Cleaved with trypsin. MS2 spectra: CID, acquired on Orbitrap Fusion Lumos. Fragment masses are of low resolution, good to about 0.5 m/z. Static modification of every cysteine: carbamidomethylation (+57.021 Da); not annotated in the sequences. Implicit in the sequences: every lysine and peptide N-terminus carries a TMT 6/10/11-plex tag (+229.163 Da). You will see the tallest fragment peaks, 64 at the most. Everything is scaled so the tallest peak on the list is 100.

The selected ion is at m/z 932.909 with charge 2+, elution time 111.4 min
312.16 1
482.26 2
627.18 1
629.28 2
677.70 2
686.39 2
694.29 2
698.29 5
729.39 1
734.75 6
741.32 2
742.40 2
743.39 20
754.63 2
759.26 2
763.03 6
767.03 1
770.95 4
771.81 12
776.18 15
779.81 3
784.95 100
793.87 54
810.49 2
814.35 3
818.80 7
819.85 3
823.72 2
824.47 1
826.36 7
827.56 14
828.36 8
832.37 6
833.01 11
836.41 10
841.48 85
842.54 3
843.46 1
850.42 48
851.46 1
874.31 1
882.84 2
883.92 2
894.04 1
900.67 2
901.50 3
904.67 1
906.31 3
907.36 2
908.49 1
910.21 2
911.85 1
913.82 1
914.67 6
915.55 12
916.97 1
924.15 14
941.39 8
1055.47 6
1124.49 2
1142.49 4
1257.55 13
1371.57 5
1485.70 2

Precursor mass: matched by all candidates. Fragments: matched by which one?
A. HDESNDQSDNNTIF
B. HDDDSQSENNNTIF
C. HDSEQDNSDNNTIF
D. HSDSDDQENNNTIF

C fits best.

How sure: 99%
Assignments: [(482.26, "b2"), (686.39, "b10++"), (698.29, "b4"), (743.39, "b11++"), (784.95, "b12-H2O++"), (793.87, "b12++"), (810.49, "y7"), (826.36, "b5"), (841.48, "b13-H2O++"), (850.42, "b13++"), (906.31, "y8-H2O"), (924.15, "precursor-H2O++"), (941.39, "b6"), (1055.47, "b7"), (1124.49, "b8-H2O"), (1142.49, "b8"), (1257.55, "b9"), (1371.57, "b10")]